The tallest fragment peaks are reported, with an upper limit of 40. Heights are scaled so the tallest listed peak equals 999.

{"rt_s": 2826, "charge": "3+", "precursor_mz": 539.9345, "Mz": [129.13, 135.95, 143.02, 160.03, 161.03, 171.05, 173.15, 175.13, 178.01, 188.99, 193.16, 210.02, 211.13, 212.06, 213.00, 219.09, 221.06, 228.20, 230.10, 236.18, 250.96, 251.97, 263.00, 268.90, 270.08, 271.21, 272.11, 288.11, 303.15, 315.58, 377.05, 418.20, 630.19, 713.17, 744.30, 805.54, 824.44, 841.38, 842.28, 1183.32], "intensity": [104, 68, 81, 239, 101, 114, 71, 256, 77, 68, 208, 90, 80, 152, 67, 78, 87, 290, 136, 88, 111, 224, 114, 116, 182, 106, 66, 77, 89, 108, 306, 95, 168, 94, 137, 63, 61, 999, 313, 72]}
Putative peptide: STVFDNLPNPDDRK
Assignment confidence: very strong, 99%
Mods: none
Elemental formula: C69H108N20O25
Monoisotopic mass: 1616.7794 Da
Error: +1.4 ppm
Intensity explained: 42%
Termini: one end was not made by the enzyme
Residues whose order the peaks leave open: S1-T2, F4-L7, P10-D11, R13-K14
Matched peaks:
* 129.13 = y1-18
* 171.05 = b2-18
* 188.99 = b2
* 270.08 = b3-18
* 288.11 = b3
* 303.15 = y2
* 315.58 = y5^2
* 418.20 = y3
* 630.19 = y5
* 744.30 = y6
* 824.44 = y7-17
* 841.38 = y7
* 842.28 = y7 13C

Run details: The digestion used trypsin. Ions fragmented via HCD. Fragment tolerance: 0.5 m/z.